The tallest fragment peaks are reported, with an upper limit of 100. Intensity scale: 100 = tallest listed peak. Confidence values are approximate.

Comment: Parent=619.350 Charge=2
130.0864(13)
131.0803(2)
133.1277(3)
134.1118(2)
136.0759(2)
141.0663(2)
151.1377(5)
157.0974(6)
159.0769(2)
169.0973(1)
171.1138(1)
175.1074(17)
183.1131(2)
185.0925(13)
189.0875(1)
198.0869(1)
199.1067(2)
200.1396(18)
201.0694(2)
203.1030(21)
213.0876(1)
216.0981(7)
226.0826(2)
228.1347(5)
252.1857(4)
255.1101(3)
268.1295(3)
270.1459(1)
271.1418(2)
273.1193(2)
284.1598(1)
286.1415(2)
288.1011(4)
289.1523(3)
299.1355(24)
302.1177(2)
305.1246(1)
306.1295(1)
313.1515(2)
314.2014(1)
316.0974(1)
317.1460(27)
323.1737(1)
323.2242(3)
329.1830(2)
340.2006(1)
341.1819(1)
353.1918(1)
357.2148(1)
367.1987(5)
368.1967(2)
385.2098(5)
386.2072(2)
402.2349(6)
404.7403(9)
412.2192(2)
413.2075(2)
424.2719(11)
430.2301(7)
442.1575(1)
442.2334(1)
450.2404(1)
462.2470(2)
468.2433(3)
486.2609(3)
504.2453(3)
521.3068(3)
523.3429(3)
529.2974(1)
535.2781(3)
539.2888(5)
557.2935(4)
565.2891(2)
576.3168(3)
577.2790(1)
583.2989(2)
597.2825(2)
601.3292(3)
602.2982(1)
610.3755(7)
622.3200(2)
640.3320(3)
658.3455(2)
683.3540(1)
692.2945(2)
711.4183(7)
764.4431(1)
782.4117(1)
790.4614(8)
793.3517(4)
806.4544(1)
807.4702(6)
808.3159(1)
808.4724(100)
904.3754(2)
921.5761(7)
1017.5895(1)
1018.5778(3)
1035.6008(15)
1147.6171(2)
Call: TTNLPTSVTATK(+4) - 0.99
Mods: a SILAC label on K12
Molecular formula: C52H88[2H]4N14O20
Calculated monoisotopic mass: 1236.6863 Da
Cleavages seen: 10 of 11
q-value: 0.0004
Protein: Serine/threonine-protein phosphatase 4 regulatory subunit 3B (PPP4R3B, Q5MIZ7)
Residues: 807-818
Species: Homo sapiens
Peak labels: 133.1277 (y1-H2O), 134.1118 (y1-NH3), 151.1377 (y1), 171.1138 (internal PT-CO), 175.1074 (a2), 185.0925 (b2-H2O), 189.0875 (internal TS), 198.0869 (internal TN-H2O), 199.1067 (internal PT), 200.1396 (internal NL-CO), 203.1030 (b2), 216.0981 (internal TN), 228.1347 (internal NL), 252.1857 (y2), 268.1295 (internal PTS-H2O), 286.1415 (internal PTS), 289.1523 (a3), 299.1355 (b3-H2O), 317.1460 (b3), 323.2242 (y3), 329.1830 (internal TNL), 385.2098 (internal PTSV), 402.2349 (a4), 404.7403 (y8²⁺), 412.2192 (b4-H2O), 413.2075 (b4-NH3), 424.2719 (y4), 430.2301 (b4), 523.3429 (y5), 557.2935 (internal PTSVTA), 610.3755 (y6), 711.4183 (y7), 790.4614 (y8-H2O), 808.4724 (y8), 1017.5895 (y10-H2O), 1018.5778 (y10-NH3), 1035.6008 (y10)

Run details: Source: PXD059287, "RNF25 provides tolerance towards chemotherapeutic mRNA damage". Sampled organism(s): Homo sapiens. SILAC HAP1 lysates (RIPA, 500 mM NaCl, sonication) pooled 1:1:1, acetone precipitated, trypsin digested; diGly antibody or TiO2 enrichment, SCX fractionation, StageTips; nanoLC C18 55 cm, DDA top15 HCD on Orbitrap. Conditions of this sample: strain: HAP1; material: cells; dose: 5 µM; time: 4 hours; extract: diGly (ubiquitin remnant) peptide enrichment. Peptides were produced with trypsin as the protease. Which instrument and fragmentation? Q Exactive Plus and HCD.